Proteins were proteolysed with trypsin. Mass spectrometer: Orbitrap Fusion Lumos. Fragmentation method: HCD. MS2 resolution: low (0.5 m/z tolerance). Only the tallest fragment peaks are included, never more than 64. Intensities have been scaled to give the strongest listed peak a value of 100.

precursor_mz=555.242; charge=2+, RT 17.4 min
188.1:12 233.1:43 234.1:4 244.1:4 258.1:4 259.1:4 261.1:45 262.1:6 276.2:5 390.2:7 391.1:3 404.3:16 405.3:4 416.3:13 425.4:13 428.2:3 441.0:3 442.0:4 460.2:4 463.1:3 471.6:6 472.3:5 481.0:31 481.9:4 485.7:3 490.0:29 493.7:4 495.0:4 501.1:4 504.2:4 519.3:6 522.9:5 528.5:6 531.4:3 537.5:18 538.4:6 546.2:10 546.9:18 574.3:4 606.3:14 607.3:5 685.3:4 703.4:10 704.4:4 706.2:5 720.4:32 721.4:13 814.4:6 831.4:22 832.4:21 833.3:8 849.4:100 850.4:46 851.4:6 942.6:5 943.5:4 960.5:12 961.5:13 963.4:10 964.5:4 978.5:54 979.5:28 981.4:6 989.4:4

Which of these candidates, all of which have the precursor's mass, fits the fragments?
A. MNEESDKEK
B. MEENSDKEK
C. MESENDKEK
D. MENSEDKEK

Candidate B. Looking at matched b and y ions, we get 10 for A, 15 for B, 11 for C and 11 for D.

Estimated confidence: confident
Peaks accounted for: 233.1 = a2, 258.1 = y2-H2O, 261.1 = b2, 276.2 = y2, 390.2 = b3, 404.3 = y3, 405.3 = y3 iso1, 416.3 = y7-H2O++, 425.4 = y7++, 481.0 = y8-H2O++, 490.0 = y8++, 504.2 = b4, 519.3 = y4, 546.2 = precursor-H2O++, 574.3 = b5-NH3, 606.3 = y5, 607.3 = y5 iso1, 703.4 = y6-NH3, 704.4 = y6-NH3 iso1, 706.2 = b6, 720.4 = y6, 721.4 = y6 iso1, 831.4 = y7-H2O, 849.4 = y7, 850.4 = y7 iso1, 960.5 = y8-H2O, 961.5 = y8-NH3, 963.4 = b8, 964.5 = b8 iso1, 978.5 = y8, 979.5 = y8 iso1